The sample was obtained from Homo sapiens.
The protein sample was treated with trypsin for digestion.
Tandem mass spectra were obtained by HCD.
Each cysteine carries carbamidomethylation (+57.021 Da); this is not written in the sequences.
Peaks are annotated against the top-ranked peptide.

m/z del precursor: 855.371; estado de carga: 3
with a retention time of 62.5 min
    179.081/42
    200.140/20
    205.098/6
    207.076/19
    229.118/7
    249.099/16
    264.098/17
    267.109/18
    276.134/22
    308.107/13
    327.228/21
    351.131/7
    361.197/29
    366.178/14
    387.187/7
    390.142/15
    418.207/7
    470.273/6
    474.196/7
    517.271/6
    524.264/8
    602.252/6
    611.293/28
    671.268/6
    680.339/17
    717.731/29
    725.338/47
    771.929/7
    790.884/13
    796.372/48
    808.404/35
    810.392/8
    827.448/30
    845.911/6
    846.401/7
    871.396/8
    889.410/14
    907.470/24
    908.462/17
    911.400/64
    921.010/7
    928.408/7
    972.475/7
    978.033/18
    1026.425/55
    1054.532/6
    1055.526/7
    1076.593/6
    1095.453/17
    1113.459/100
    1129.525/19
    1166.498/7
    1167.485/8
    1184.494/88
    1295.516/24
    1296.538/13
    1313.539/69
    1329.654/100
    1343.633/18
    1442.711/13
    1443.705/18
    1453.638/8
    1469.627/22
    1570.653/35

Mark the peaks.
* 361.197 = y2+ +WR
* 524.264 = y3+ +Y
* 611.293 = y4+ +S
* 725.338 = y5+ +N
* 796.372 = y6+ +A
* 911.400 = y7+ +D
* 1026.425 = y8+ +D
* 1113.459 = y9+ +S
* 1184.494 = y10+ +A
* 1313.539 = y11+ +E
* 1469.627 = y13+ +GV
* 207.076 = b1+ +(carb)-Y
* 264.098 = b2+ +G
* 351.131 = b3+ +S
* 1295.516 = y11-H2O+
* 390.142 = b4-H2O+
* 179.081 = a1+
* 229.118 = internal-VE
* 387.187 = internal-TGVE

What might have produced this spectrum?
(carb)-YGSGSGQQSVTGVEASDDANSYWR (confident, 99%)